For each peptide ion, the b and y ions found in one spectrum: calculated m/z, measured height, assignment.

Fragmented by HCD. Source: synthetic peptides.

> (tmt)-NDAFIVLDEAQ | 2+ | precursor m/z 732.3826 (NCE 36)
- 147.08	48 y1
- 218.11	26 y2
- 344.21	3 b1
- 347.16	1 y3
- 459.24	17 b2
- 530.28	22 b3
- 677.35	82 b4
- 790.43	100 b5
- 889.50	54 b6
- 1002.58	10 b7
- 1117.61	17 b8
- 1246.65	7 b9
- 1317.69	2 b10

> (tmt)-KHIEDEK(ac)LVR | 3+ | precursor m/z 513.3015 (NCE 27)
- 175.12	12 y1
- 248.17	100 b2++
- 274.19	4 y2
- 304.71	44 b3++
- 369.23	24 b4++
- 387.27	4 y3
- 401.23	1 y6++
- 426.74	12 b5++
- 491.26	6 b6++
- 495.32	55 b2
- 522.29	19 y8++
- 557.38	7 y4
- 576.32	11 b7++
- 590.82	5 y9++
- 608.41	1 b3
- 632.86	7 b8++
- 682.39	3 b9++
- 686.42	9 y5
- 801.45	22 y6
- 930.49	40 y7
- 1043.57	13 y8

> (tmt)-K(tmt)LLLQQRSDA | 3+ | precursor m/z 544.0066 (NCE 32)
- 205.08	10 y2
- 292.11	5 y3
- 294.22	37 b1++
- 350.76	49 b2++
- 407.30	100 b3++
- 409.21	2 y7++
- 448.22	2 y4
- 463.84	73 b4++
- 527.87	73 b5++
- 576.27	12 y5
- 587.43	2 b1
- 591.90	29 b6++
- 704.33	24 y6
- 813.60	5 b3
- 817.42	34 y7
- 930.50	20 y8
- 1043.58	10 y9

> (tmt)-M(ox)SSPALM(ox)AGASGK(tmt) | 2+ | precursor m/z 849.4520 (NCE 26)
- 376.28	20 y1
- 377.21	49 b1
- 433.30	38 y2
- 464.24	25 b2
- 520.33	42 y3
- 551.27	100 b3
- 574.32	14 y10++
- 591.37	11 y4
- 617.84	4 y11++
- 648.39	44 y5
- 719.42	37 y6
- 832.44	37 b6
- 866.46	32 y7
- 979.54	28 y8
- 1050.52	16 b8
- 1107.54	3 b9
- 1147.63	80 y10
- 1178.57	12 b10
- 1234.67	23 y11
- 1265.61	12 b11
- 1321.70	30 y12

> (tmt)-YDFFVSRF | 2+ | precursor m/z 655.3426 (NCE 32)
- 166.09	1 y1
- 322.19	1 y2
- 393.23	1 b1
- 409.22	1 y3
- 508.26	5 b2
- 572.80	2 b7++
- 655.33	100 b3
- 802.42	9 y6
- 901.47	3 b5
- 917.45	1 y7
- 988.50	1 b6

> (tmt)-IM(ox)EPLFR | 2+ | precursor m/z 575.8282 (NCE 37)
- 175.12	83 y1
- 322.19	8 y2
- 343.25	40 b1
- 490.29	10 b2
- 532.32	100 y4
- 619.33	34 b3
- 661.37	11 y5
- 716.39	5 b4
- 808.40	4 y6
- 829.47	15 b5
- 976.54	4 b6

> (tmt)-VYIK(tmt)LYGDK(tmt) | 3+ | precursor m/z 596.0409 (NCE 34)
- 329.24	45 b1
- 376.28	100 y1
- 481.83	40 b4++
- 491.30	7 y2
- 492.30	20 b2
- 538.37	44 b5++
- 548.32	37 y3
- 591.37	26 y6++
- 605.39	11 b3
- 619.90	36 b6++
- 647.91	17 y7++
- 648.41	15 b7++
- 705.92	55 b8++
- 711.39	24 y4
- 729.44	53 y8++
- 824.47	13 y5

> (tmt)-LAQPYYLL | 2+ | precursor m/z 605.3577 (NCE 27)
- 132.10	3 y1
- 245.19	48 y2
- 343.25	3 b1
- 408.25	5 y3
- 414.29	4 b2
- 542.35	80 b3
- 668.37	5 y5
- 802.47	93 b5
- 965.53	100 b6
- 1078.61	5 b7

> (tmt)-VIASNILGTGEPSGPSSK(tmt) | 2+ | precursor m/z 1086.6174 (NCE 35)
- 329.24	52 b1
- 376.28	20 y1
- 442.32	39 b2
- 463.31	12 y2
- 513.36	30 b3
- 550.34	1 y3
- 600.39	19 b4
- 647.39	26 y4
- 704.41	29 y5
- 714.43	56 b5
- 791.45	7 y6
- 827.52	43 b6
- 888.50	100 y7
- 940.60	27 b7
- 997.62	12 b8
- 1017.54	6 y8
- 1074.56	20 y9
- 1098.67	9 b9
- 1155.69	5 b10
- 1175.61	11 y10
- 1232.63	37 y11
- 1284.74	21 b11
- 1345.72	20 y12
- 1458.80	5 y13
- 1468.82	4 b13
- 1525.84	2 b14
- 1572.84	5 y14
- 1659.88	6 y15
- 1730.91	6 y16
- 1844.00	4 y17

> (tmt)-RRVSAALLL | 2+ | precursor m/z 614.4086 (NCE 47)
- 132.10	12 y1
- 245.19	21 y2
- 364.74	17 b4++
- 400.26	45 b5++
- 421.78	100 y8++
- 435.78	55 b6++
- 492.32	17 b7++
- 500.34	4 y5
- 548.86	3 b8++
- 686.44	2 y7
- 728.47	4 b4
- 799.51	13 b5
- 842.55	15 y8
- 870.55	15 b6
- 983.63	4 b7

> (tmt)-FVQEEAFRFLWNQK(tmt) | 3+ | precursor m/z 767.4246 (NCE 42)
- 376.28	59 y1
- 377.24	100 b1
- 476.31	52 b2
- 504.33	30 y2
- 604.37	39 b3
- 610.86	3 y7++
- 618.38	44 y3
- 618.83	13 b8++
- 684.39	3 y8++
- 692.37	4 b9++
- 719.91	15 y9++
- 733.41	36 b4
- 748.91	3 b10++
- 784.43	9 y10++
- 804.46	33 y4
- 848.95	2 y11++
- 862.45	37 b5
- 912.98	5 y12++
- 917.54	10 y5
- 933.49	31 b6
- 962.52	8 y13++
- 1064.61	15 y6
- 1080.56	7 b7

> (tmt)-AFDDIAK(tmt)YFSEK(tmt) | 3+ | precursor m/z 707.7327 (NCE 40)
- 301.21	39 b1
- 376.28	54 y1
- 448.28	14 b2
- 505.32	14 y2
- 563.30	55 b3
- 592.35	34 y3
- 610.36	22 b7++
- 630.37	10 y6++
- 665.89	12 y7++
- 678.33	100 b4
- 691.89	9 b8++
- 722.43	26 y8++
- 739.42	37 y4
- 765.42	8 b9++
- 779.95	12 y9++
- 791.41	22 b5
- 808.94	6 b10++
- 837.46	7 y10++
- 862.45	25 b6
- 873.46	6 b11++
- 902.48	39 y5
- 911.00	9 y11++
- 1219.71	2 b7
- 1259.74	7 y6
- 1330.78	4 y7
- 1382.77	2 b8

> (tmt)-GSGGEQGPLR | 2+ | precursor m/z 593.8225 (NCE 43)
- 175.12	100 y1
- 287.19	14 b1
- 385.26	9 y3
- 431.25	11 b3
- 442.28	24 y4
- 488.27	38 b4
- 570.34	40 y5
- 617.31	58 b5
- 745.37	44 b6
- 802.39	76 b7
- 813.42	13 y8

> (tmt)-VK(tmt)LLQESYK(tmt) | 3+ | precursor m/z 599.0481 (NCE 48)
- 329.24	72 b1
- 343.75	100 b2++
- 376.28	77 y1
- 400.29	64 b3++
- 456.84	27 b4++
- 520.87	25 b5++
- 539.34	30 y2
- 585.39	12 b6++
- 626.37	38 y3
- 628.90	4 b7++
- 686.50	24 b2
- 755.41	15 y4
- 799.58	11 b3
- 912.66	6 b4
- 996.56	6 y6
- 1040.72	4 b5
- 1109.64	3 y7
- 1169.77	2 b6